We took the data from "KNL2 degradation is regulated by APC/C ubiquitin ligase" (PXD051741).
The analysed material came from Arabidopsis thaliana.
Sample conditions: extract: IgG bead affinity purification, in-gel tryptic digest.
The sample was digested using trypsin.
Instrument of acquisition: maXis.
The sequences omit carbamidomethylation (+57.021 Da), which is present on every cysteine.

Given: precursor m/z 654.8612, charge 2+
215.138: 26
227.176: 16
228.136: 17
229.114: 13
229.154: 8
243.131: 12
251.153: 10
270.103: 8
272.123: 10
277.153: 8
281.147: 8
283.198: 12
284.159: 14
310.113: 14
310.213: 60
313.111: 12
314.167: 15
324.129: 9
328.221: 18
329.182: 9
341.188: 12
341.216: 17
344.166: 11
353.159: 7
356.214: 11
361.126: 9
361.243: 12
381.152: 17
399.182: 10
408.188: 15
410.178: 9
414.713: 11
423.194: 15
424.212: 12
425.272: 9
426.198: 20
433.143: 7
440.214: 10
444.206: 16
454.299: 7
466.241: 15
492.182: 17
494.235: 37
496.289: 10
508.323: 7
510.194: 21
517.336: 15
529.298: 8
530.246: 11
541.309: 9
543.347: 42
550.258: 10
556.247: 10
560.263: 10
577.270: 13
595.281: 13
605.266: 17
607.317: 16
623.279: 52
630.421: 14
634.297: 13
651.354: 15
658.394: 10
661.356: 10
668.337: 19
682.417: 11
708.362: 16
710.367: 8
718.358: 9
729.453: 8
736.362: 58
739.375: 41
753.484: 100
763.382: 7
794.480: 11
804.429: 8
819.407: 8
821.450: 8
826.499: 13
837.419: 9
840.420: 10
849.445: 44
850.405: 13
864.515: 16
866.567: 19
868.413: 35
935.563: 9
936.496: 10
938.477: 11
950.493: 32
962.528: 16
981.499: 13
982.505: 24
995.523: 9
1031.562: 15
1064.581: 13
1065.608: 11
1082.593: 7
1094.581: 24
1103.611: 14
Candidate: ITLLEAGDHILN - 99%
PTMs: none
Elemental formula: C58H97N15O19
Monoisotopic mass: 1307.7085 Da
Error: -0.5 ppm
Intensity explained: 24%
Bond coverage: 7 of 11
Peptide ends: one end was not made by the enzyme
Order taken from the database: I1-T2, G7-D8, I10-N12
Identified fragments: 215.138: b2+; 228.136: y2-H2O+; 229.114: y2-NH3+; 310.113: int. GDH; 310.213: b3-H2O+; 328.221: b3+; 341.216: y3-H2O+; 381.152: int. AGDH; 426.198: y8-NH3++; 496.289: y4+; 668.337: y6+; 739.375: y7+; 850.405: y8-H2O+; 868.413: y8+; 950.493: b9+; 981.499: y9+; 1094.581: y10+